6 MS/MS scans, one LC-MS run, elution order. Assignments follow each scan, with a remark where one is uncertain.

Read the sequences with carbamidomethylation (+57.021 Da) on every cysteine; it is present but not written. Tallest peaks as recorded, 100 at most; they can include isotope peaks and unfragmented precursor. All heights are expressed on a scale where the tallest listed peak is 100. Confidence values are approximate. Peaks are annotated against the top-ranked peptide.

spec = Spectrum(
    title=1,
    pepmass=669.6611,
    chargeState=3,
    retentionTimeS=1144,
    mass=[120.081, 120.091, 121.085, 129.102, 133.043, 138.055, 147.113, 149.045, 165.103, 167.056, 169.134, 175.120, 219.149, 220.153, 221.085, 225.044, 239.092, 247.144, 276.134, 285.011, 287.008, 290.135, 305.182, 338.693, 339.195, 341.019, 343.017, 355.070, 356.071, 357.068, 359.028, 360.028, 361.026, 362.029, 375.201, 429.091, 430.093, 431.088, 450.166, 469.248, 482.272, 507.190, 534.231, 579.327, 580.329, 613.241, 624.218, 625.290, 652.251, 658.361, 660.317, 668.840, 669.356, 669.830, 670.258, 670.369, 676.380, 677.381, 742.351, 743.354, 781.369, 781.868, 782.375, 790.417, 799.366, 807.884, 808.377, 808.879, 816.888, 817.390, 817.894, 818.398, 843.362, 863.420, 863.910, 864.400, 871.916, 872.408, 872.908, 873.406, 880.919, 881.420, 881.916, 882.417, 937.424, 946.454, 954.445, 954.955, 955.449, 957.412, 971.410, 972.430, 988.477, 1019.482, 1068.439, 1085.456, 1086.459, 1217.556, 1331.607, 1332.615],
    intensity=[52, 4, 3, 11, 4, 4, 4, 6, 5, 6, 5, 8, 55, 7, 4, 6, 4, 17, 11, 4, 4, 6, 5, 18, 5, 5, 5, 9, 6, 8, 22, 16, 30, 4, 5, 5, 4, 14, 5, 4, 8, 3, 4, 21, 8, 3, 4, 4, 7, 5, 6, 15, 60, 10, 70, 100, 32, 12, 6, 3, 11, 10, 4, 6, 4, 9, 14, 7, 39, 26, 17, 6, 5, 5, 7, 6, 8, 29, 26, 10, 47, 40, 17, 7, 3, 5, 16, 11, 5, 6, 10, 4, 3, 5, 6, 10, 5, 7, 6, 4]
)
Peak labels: 120.081 [F immonium]; 121.085 [F immonium 13C]; 129.102 [y1-H2O]; 147.113 [y1]; 219.149 [a2]; 220.153 [a2 13C]; 247.144 [b2]; 276.134 [int. FQ]; 338.693 [y6^2]; 339.195 [y6^2 13C]; 375.201 [b3]; 482.272 [y4]; 579.327 [y5]; 580.329 [y5 13C]; 658.361 [y6-H2O]; 676.380 [y6]; 677.381 [y6 13C]; 781.369 [y15^2]; 781.868 [y15^2 13C]; 782.375 [y15^2 13C2]; 790.417 [y7]; 807.884 [y16-H2O^2]; 808.377 [y16-NH3^2]; 808.879 [y16-NH3^2 13C]; 816.888 [y16^2]; 817.390 [y16^2 13C]; 817.894 [y16^2 13C2]; 818.398 [y16^2 13C3]; 871.916 [y17-H2O^2]; 872.408 [y17-NH3^2]; 872.908 [y17-NH3^2 13C]; 873.406 [y17-NH3^2 13C2]; 880.919 [y17^2]; 881.420 [y17^2 13C]; 881.916 [y17^2 13C2]; 882.417 [y17^2 13C3]; 954.445 [y18^2]; 954.955 [y18^2 13C]; 955.449 [y18^2 13C2]; 988.477 [b9]; 1019.482 [y10]; 1217.556 [b12]; 1331.607 [b13]; 1332.615 [b13 13C]
Top candidate: VFQASRPSDGGDNPPPHTK
Probability: 99%
Next best: none found

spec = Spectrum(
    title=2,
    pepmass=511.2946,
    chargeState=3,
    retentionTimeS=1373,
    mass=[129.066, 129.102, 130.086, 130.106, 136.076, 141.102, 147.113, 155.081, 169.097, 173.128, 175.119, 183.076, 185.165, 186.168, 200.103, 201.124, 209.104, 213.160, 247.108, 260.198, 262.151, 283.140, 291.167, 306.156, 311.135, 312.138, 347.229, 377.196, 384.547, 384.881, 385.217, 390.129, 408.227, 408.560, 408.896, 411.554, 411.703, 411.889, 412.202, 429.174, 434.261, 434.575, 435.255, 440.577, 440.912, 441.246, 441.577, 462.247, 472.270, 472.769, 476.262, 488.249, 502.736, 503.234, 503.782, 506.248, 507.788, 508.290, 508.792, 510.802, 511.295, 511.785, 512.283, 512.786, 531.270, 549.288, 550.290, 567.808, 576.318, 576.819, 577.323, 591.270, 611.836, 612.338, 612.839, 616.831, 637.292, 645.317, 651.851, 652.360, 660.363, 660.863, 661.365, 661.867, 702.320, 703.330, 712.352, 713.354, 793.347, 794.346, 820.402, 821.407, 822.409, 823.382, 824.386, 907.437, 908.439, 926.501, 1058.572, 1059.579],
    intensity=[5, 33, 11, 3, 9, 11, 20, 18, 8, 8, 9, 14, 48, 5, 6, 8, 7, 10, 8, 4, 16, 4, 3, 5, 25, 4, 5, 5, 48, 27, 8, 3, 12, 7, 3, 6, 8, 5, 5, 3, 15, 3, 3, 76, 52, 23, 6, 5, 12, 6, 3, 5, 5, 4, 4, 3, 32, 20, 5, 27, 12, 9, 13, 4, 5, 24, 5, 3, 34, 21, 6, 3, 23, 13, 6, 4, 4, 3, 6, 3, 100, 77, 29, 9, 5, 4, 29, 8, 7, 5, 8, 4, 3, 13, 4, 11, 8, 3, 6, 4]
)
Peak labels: 175.119 [y1]; 185.165 [a2]; 186.168 [a2 13C]; 213.160 [b2]; 262.151 [y2]; 306.156 [int. PAH]; 377.196 [int. PAHA]; 408.227 [y11^3]; 408.560 [y11^3 13C]; 408.896 [y11^3 13C2]; 440.577 [y12^3]; 440.912 [y12^3 13C]; 441.246 [y12^3 13C2]; 441.577 [y12^3 13C3]; 472.270 [y8^2]; 472.769 [y8^2 13C]; 476.262 [int. PAHAV]; 488.249 [y4]; 507.788 [y9^2]; 508.290 [y9^2 13C]; 508.792 [y9^2 13C2]; 511.295 [p^3]; 567.808 [y10-NH3^2]; 576.318 [y10^2]; 576.819 [y10^2 13C]; 577.323 [y10^2 13C2]; 611.836 [y11^2]; 612.338 [y11^2 13C]; 612.839 [y11^2 13C2]; 651.851 [y12-NH3^2]; 660.363 [y12^2]; 660.863 [y12^2 13C]; 661.365 [y12^2 13C2]; 661.867 [y12^2 13C3]; 926.501 [y8-NH3]
Top candidate: LVPAHAVVTRPESR
Probability: 99%
Next best: none found

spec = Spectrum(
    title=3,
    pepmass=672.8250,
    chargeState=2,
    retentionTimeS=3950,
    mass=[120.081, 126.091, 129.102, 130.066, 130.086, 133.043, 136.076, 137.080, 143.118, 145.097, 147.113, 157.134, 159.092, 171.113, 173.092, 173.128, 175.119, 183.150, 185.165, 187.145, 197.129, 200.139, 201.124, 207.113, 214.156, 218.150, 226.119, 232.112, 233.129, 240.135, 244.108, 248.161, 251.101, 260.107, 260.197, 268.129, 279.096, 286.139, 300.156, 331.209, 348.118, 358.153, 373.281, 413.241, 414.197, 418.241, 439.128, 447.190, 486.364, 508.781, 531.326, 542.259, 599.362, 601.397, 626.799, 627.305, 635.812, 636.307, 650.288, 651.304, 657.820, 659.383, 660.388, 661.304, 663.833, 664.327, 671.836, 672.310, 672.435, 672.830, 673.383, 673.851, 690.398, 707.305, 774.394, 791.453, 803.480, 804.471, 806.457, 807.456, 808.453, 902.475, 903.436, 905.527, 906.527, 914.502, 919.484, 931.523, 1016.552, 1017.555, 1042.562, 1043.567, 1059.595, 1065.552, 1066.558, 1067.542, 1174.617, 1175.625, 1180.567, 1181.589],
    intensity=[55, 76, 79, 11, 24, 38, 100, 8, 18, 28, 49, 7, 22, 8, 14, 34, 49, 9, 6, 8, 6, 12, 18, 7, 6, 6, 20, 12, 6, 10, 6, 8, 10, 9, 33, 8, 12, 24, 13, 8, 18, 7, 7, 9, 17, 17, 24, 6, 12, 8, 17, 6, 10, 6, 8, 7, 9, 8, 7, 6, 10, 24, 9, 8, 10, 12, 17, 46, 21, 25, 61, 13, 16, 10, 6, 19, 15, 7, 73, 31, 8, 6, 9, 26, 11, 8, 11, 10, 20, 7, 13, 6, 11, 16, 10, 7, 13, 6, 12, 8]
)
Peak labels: 120.081 [F immonium]; 133.043 [C(cam) immonium]; 136.076 [Y immonium]; 137.080 [Y immonium 13C]; 175.119 [y1]; 251.101 [a2]; 279.096 [b2]; 331.209 [y3]; 418.241 [y4]; 439.128 [b3]; 531.326 [y5]; 659.383 [y6]; 660.388 [y6 13C]; 806.457 [y7]; 807.456 [y7 13C]; 808.453 [y7 13C2]; 905.527 [y8]; 906.527 [y8 13C]; 1065.552 [y9]; 1066.558 [y9 13C]
Top candidate: YDCVFQLSGVR with an M+1 precursor
Probability: 99%
Next best: none found

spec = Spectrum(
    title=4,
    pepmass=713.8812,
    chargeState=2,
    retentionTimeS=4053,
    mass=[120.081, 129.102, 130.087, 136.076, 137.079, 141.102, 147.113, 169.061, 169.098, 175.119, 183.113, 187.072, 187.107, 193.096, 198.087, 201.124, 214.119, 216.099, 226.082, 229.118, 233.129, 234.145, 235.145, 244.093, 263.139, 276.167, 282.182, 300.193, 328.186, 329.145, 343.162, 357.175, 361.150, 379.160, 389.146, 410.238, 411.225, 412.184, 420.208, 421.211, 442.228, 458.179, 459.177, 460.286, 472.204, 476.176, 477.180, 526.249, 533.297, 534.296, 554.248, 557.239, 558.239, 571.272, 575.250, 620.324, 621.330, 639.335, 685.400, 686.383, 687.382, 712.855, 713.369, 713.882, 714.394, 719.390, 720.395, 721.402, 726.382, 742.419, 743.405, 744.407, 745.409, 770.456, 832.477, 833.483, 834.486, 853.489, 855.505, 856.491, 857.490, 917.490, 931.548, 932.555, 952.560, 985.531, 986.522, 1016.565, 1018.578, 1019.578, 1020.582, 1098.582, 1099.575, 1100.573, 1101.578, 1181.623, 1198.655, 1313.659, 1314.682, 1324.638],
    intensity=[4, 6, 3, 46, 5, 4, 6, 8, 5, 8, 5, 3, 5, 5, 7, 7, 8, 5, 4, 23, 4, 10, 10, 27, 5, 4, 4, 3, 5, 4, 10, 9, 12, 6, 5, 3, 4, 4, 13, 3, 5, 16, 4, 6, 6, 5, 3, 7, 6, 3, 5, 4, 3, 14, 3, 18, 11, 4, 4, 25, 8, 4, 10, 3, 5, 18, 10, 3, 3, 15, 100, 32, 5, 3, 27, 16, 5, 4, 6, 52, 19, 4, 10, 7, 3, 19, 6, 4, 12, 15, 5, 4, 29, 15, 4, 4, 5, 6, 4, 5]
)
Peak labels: 175.119 [y1]; 201.124 [a2]; 229.118 [b2]; 276.167 [y2]; 300.193 [a3]; 328.186 [b3]; 329.145 [int. DVN]; 343.162 [int. VNE]; 357.175 [int. NEI]; 411.225 [int. PQ[+0.9840]AL]; 442.228 [b4]; 460.286 [y4]; 554.248 [b5-NH3]; 571.272 [b5]; 686.383 [y6]; 687.382 [y6 13C]; 713.882 [p^2]; 726.382 [y7-NH3]; 743.405 [y7]; 744.407 [y7 13C]; 745.409 [y7 13C2]; 856.491 [y8]; 857.490 [y8 13C]; 985.531 [y9]; 1099.575 [y10]; 1100.573 [y10 13C]; 1101.578 [y10 13C2]; 1181.623 [y11-NH3]; 1198.655 [y11]; 1313.659 [y12]
Top candidate: IDVNEIGPQ[+0.9840]ALTR
Probability: 98%
Next best: none found

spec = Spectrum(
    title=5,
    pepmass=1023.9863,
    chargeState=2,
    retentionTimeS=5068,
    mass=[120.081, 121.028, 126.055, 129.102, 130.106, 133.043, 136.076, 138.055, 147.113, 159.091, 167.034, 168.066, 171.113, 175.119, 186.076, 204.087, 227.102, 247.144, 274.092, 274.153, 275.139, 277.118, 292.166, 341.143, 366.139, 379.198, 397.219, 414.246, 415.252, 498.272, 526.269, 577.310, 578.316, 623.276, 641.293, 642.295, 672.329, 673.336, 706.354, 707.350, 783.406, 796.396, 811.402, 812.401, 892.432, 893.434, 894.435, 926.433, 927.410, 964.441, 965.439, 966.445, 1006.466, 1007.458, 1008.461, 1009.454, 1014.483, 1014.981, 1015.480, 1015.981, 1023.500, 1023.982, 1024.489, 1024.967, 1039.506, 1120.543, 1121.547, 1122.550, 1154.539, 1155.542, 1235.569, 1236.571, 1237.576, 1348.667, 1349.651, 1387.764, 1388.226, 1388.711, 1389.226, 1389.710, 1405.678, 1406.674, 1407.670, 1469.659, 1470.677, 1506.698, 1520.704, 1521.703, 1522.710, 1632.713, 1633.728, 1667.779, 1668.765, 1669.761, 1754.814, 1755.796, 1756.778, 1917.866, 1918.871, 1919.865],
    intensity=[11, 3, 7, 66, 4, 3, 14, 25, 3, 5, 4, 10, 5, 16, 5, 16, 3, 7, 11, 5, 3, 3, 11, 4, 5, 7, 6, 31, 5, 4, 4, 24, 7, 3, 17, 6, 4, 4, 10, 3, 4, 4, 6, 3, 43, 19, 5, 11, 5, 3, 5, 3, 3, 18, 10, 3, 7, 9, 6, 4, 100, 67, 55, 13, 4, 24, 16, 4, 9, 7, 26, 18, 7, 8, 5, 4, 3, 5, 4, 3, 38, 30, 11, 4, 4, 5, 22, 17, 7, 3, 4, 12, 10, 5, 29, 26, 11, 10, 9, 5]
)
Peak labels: 120.081 [F immonium]; 136.076 [Y immonium]; 159.091 [W immonium]; 171.113 [int. GL]; 175.119 [y1]; 274.153 [b2-H2O]; 275.139 [b2-NH3]; 292.166 [b2]; 379.198 [b3]; 397.219 [y4-NH3]; 414.246 [y4]; 415.252 [y4 13C]; 498.272 [a4]; 526.269 [b4]; 577.310 [y5]; 578.316 [y5 13C]; 641.293 [b5]; 642.295 [b5 13C]; 706.354 [y6]; 783.406 [a7]; 811.402 [b7]; 812.401 [b7 13C]; 892.432 [y7]; 893.434 [y7 13C]; 894.435 [y7 13C2]; 926.433 [b8]; 1007.458 [y8]; 1008.461 [y8 13C]; 1014.483 [p-H2O^2]; 1014.981 [p-H2O^2 13C]; 1015.480 [p-H2O^2 13C2]; 1015.981 [p-H2O^2 13C3]; 1039.506 [b9]; 1120.543 [y9]; 1121.547 [y9 13C]; 1122.550 [y9 13C2]; 1154.539 [b10]; 1155.542 [b10 13C]; 1235.569 [y10]; 1236.571 [y10 13C]; 1237.576 [y10 13C2]; 1348.667 [y11]; 1405.678 [y12]; 1406.674 [y12 13C]; 1407.670 [y12 13C2]; 1469.659 [b12]; 1520.704 [y13]; 1521.703 [y13 13C]; 1522.710 [y13 13C2]; 1632.713 [b13]; 1633.728 [b13 13C]; 1667.779 [y14]; 1754.814 [y15]; 1917.866 [y16]; 1918.871 [y16 13C]; 1919.865 [y16 13C2]
Top candidate: KYSFDGLDLDWEYPAAR with an M+1 precursor
Probability: 99%
Next best: none found

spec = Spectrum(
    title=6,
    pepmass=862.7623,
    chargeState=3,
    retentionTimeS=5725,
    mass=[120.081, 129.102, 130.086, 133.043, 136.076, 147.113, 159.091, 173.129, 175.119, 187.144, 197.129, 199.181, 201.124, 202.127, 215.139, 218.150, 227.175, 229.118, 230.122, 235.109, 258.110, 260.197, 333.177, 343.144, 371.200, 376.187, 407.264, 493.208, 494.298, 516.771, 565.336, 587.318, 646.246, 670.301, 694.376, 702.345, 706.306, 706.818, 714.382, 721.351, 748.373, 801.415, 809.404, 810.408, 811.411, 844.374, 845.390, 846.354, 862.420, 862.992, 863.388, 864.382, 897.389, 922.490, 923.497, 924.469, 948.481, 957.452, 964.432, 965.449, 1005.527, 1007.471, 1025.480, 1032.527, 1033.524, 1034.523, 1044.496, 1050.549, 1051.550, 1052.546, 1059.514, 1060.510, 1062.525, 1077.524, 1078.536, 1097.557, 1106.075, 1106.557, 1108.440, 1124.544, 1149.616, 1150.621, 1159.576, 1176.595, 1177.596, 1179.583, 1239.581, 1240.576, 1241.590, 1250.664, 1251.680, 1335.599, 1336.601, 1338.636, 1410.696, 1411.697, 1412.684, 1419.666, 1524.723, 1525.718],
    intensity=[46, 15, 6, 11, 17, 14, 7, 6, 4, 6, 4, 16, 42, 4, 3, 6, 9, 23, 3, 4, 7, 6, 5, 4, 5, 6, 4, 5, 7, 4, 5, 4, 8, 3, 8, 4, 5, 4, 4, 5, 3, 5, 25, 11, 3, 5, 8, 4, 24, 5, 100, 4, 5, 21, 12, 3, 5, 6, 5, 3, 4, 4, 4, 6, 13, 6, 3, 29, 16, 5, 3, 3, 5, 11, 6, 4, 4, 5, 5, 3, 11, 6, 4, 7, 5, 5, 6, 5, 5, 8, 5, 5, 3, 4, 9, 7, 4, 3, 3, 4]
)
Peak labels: 120.081 [F immonium]; 129.102 [y1-H2O]; 130.086 [y1-NH3]; 133.043 [C(cam) immonium]; 147.113 [y1]; 201.124 [a2]; 202.127 [a2 13C]; 229.118 [b2]; 230.122 [b2 13C]; 235.109 [int. FS]; 260.197 [y2]; 376.187 [b3]; 407.264 [y3]; 494.298 [y4]; 516.771 [y9-H2O^2]; 565.336 [y5]; 694.376 [y6]; 809.404 [y7]; 810.408 [y7 13C]; 811.411 [y7 13C2]; 922.490 [y8]; 923.497 [y8 13C]; 964.432 [b9]; 1033.524 [y9-NH3]; 1034.523 [y9-NH3 13C]; 1050.549 [y9]; 1051.550 [y9 13C]; 1052.546 [y9 13C2]; 1059.514 [b10-H2O]; 1060.510 [b10-H2O 13C]; 1077.524 [b10]; 1078.536 [b10 13C]; 1149.616 [y10]; 1150.621 [y10 13C]; 1176.595 [b11]; 1177.596 [b11 13C]; 1179.583 [y21^2]; 1250.664 [y11]; 1410.696 [y12]; 1411.697 [y12 13C]; 1419.666 [b13-H2O]
Top candidate: DLFSNN[+0.9840]KGSLVCTVQIDEASFIK
Probability: 65%
Next best: DLFSN[+0.9840]NKGSLVCTVQIDEASFIK (25%)

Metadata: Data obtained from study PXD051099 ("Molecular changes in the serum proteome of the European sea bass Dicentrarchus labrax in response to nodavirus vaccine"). Taxon: Dicentrarchus labrax. The study characterises the serum proteome of European sea bass by shotgun proteomics and compares serum from fish vaccinated against red-spotted grouper nervous necrosis nodavirus (RGNNV) with serum from unvaccinated fish. The sample: material: blood serum. Digestion was done with trypsin. The measurements were made on Orbitrap Exploris 480.